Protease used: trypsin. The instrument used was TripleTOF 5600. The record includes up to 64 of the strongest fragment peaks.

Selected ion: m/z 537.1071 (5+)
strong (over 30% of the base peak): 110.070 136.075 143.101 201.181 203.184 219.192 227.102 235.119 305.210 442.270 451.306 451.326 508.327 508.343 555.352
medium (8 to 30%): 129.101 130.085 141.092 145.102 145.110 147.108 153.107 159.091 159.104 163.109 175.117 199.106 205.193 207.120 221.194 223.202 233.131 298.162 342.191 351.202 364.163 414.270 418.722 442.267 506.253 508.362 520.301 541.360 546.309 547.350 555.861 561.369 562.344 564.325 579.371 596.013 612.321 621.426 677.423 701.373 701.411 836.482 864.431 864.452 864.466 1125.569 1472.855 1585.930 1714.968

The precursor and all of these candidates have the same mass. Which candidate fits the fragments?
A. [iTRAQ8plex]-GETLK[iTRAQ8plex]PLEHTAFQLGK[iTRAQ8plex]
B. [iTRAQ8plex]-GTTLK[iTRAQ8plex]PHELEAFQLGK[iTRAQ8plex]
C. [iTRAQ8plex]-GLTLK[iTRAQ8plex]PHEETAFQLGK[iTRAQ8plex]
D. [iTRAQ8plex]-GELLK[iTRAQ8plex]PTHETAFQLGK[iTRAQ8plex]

Answer: B, [iTRAQ8plex]-GTTLK[iTRAQ8plex]PHELEAFQLGK[iTRAQ8plex].

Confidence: near certain
Peak assignments: H immonium at 110.070 | whole tag at 305.210 | y1 at 451.326 | y2 at 508.343 | b3-18 at 546.309 | b5(2+) at 555.352 | b3 at 564.325 | b11(3+) at 596.013 | y3 at 621.426 | b4 at 677.423 | b8 at 1472.855 | b9 at 1585.930 | b10 at 1714.968